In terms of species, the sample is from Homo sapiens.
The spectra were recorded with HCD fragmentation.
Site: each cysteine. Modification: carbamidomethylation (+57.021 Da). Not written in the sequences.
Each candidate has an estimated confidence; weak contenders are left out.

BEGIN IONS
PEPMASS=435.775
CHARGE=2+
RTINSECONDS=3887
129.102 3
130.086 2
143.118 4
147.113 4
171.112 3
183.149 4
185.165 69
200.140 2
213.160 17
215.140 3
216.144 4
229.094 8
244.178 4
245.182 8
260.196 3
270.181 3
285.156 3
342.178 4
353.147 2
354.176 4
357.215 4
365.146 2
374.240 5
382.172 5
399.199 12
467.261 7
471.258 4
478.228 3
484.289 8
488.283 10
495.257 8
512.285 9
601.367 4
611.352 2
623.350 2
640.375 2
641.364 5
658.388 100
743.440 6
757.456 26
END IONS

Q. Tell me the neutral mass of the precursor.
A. The calculation (m/z − 1.00728) × 2 returns 869.535 Da.

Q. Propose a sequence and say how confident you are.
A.
1. IVGLNNIK (prob. 99%)

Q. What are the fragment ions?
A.
147.11 → y1+ +K
260.20 → y2+ +I
374.24 → y3+ +N
488.28 → y4+ +N
601.37 → y5+ +L
658.39 → y6+ +G
757.46 → y7+ +V
213.16 → b2+ +IV
270.18 → b3+ +G
611.35 → b6+ +LNN
129.10 → y1-H2O+
130.09 → y1-NH3+
357.22 → y3-NH3+
471.26 → y4-NH3+
641.36 → y6-NH3+
185.17 → a2+
143.12 → GL-CO internal
171.11 → GL internal
229.09 → NN internal
285.16 → GLN internal
342.18 → LNN internal
399.20 → GLNN internal

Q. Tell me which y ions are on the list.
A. y1, y2, y3, y4, y5, y6 and y7.

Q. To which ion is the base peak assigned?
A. That peak, m/z 658.388, is y6+: the last 6 residues (GLNNIK), charge 1+.

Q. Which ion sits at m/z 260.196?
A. m/z 260.196 = y2+; the last 2 residues (IK), charge 1+.

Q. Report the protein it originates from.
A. Ubiquitin carboxyl-terminal hydrolase 39 (USP39, Q53GS9), residues 224 to 231.